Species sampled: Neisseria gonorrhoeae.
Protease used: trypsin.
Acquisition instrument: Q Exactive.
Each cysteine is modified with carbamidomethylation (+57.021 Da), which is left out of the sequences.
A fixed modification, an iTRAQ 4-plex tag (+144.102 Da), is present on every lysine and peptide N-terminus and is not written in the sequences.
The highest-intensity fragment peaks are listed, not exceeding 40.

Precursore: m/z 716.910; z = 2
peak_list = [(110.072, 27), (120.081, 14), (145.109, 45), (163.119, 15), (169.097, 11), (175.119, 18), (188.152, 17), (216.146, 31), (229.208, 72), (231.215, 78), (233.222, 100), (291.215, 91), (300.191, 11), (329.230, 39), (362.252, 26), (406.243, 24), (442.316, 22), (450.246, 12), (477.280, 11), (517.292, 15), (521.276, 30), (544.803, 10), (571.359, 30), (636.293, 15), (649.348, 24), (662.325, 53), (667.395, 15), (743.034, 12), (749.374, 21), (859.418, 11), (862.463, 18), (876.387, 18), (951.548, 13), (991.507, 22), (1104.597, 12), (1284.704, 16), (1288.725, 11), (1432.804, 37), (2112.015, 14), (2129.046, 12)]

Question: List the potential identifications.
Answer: ALIELLDDDK
Conf.: very high
Not ruled out: none found

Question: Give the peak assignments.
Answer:
145.109: cleaved tag
188.152: a1
216.146: b1
291.215: y1
329.230: b2
406.243: y2
442.316: b3
521.276: y3
571.359: b4
636.293: y4
749.374: y5
862.463: y6
991.507: y7
1104.597: y8
1432.804: precursor

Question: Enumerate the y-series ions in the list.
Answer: y1, y2, y3, y4, y5, y6, y7 and y8.

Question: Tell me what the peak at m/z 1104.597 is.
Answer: For m/z 1104.597, the assignment is y8: the last 8 residues (IELLDDDK), charge 1+.